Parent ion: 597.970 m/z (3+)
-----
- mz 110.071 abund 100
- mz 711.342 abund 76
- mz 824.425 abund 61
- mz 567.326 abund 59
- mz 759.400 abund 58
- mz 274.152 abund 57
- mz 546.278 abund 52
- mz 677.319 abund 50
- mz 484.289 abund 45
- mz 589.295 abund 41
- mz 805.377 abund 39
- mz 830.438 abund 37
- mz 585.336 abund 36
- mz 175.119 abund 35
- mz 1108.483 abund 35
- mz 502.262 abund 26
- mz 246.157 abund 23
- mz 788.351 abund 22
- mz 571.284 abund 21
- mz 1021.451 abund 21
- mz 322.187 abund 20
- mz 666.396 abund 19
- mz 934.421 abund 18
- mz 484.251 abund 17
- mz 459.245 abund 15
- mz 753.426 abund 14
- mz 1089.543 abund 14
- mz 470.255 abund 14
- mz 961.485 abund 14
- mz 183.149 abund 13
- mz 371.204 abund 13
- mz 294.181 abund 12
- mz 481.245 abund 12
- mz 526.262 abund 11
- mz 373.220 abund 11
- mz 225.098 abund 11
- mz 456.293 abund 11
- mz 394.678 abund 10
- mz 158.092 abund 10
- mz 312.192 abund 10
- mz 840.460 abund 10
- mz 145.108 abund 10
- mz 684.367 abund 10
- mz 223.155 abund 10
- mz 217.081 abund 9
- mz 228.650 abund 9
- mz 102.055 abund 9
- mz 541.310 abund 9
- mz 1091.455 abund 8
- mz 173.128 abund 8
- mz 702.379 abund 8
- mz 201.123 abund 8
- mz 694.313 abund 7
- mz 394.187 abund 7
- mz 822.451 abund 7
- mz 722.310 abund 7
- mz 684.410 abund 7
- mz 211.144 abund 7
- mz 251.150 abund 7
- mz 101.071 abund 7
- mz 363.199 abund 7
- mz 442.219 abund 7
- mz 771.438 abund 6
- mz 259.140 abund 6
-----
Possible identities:
1. (+144.10)-EPITVSSEQMSHFR: probable, 90%
Modifications: an iTRAQ 4-plex tag on the N-terminus
Monoisotopic mass: 1790.8743 Da
Matched intensity: 69%
Backbone bonds with an ion: 13 of 13
Protein: Carbonic anhydrase 2 (Ca2, P00920)
Protein positions: 213-226
Organism: Mus musculus
Neutral mass: 1790.888 Da
Peaks accounted for:
| m/z | ion |
|---|---|
| 101.071 | imm Q |
| 102.055 | imm E |
| 110.071 | imm H |
| 145.108 | tag ion |
| 158.092 | y1-NH3 |
| 173.128 | int TV-CO |
| 175.119 | y1 |
| 183.149 | int PI-CO |
| 201.123 | int TV |
| 211.144 | int PI |
| 217.081 | int SE |
| 225.098 | int SH |
| 246.157 | a1 |
| 274.152 | b1 |
| 294.181 | int PIT-H2O |
| 312.192 | int PIT |
| 322.187 | y2 |
| 371.204 | b2 |
| 394.187 | y6-H2O²⁺ |
| 394.678 | y6-NH3²⁺ |
| 442.219 | y3-NH3 |
| 456.293 | a3 |
| 459.245 | y3 |
| 484.289 | b3 |
| 546.278 | y4 |
| 567.326 | b4-H2O |
| 585.336 | b4 |
| 666.396 | b5-H2O |
| 677.319 | y5 |
| 684.410 | b5 |
| 711.342 | y12²⁺ |
| 753.426 | b6-H2O |
| 771.438 | b6 |
| 788.351 | y6-NH3 |
| 805.377 | y6 |
| 840.460 | b7-H2O |
| 934.421 | y7 |
| 1021.451 | y8 |
| 1091.455 | y9-NH3 |
| 1108.483 | y9 |

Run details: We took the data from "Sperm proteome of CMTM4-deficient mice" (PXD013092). The sample derives from Mus musculus. Conditions of this sample: material: sperm; itraq mix: Cmtm4 knockout and wild type. Proteins were digested with trypsin. Acquisition instrument: Q Exactive.